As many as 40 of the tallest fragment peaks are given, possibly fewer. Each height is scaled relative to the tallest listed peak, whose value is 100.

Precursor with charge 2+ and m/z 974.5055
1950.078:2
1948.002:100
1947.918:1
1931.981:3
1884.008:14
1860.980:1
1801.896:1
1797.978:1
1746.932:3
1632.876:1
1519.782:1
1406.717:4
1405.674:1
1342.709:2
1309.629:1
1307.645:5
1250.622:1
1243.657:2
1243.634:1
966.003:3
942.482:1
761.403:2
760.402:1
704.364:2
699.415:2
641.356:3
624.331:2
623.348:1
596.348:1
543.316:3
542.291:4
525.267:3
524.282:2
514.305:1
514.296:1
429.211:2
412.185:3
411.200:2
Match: SNGGLLVGATM(+15.99)TMRPDLAK [likely, 65%] / SNGGLLVGATMTM(+15.99)RPDLAK [unlikely, 30%]
Interpreted peaks (best match): b(5)-H2O (411.200); b(5)-NH3 (412.185); b(5) (429.211); a(6) (514.296); b(6)-H2O (524.282); b(6)-NH3 (525.267); b(6) (542.291); y(5) (543.316); b(7)-H2O (623.348); b(7)-NH3 (624.331); b(7) (641.356); y(6) (699.415); y(14) 2+ (760.402); prec-NH3 2+ (966.003); y(11) (1250.622); y(12) (1307.645); y(13)-CH4SO (1342.709); b(14) (1405.674); y(13) (1406.717); y(14) (1519.782); y(15) (1632.876); y(17) (1746.932); b(18) (1801.896); y(18) (1860.980); prec (1948.002)

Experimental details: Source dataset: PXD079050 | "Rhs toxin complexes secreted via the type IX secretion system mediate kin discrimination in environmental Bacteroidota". The sample originates from Chryseobacterium nematophagum. Proteolysis was carried out with trypsin. Tandem mass spectra were obtained on timsTOF HT.